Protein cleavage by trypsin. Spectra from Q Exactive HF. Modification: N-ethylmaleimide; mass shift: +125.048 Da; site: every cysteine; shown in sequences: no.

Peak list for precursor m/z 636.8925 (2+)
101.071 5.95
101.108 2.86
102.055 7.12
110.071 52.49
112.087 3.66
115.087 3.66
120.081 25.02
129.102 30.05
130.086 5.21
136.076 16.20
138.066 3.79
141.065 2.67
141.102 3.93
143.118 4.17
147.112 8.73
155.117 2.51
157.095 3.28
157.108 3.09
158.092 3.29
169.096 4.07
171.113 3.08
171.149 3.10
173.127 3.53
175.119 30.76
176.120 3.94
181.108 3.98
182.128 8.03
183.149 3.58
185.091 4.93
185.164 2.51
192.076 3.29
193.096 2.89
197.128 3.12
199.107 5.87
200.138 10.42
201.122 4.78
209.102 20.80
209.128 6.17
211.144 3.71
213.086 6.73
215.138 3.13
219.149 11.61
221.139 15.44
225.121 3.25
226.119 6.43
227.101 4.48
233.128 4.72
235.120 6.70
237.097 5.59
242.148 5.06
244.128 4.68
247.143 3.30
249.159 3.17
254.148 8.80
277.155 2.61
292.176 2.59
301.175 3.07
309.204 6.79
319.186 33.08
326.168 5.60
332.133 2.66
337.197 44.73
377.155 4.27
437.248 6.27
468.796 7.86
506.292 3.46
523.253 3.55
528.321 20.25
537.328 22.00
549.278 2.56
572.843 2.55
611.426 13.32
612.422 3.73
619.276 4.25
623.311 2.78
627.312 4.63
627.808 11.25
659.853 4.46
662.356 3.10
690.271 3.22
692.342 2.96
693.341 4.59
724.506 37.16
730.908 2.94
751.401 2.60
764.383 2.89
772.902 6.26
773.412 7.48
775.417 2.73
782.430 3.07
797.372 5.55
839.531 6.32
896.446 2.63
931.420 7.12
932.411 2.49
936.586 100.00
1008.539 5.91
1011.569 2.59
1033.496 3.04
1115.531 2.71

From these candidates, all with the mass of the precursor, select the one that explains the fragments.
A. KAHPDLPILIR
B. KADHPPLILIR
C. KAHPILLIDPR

Option A. Ion matches (b and y): 12 for A, 6 for B and 8 for C.

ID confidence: secure
Fragment assignments:
936.59 → y8
110.07 → H immonium
337.20 → b3
724.51 → y6
319.19 → b3-18
175.12 → y1
537.33 → y9^2
209.10 → internal AH
528.32 → y9-18^2
611.43 → y5
200.14 → b2
182.13 → b2-18
468.80 → y8^2
309.20 → a3
213.09 → internal PD
235.12 → internal HP
839.53 → y7
326.17 → internal PDL
185.09 → internal PD-28
181.11 → internal AH-28
176.12 → y1 isotope
211.14 → internal LP
112.09 → R-17 immonium
183.15 → internal LP-28
158.09 → y1-17
662.36 → b6
157.11 → y1-18
101.11 → a1
549.28 → b5
572.84 → y10^2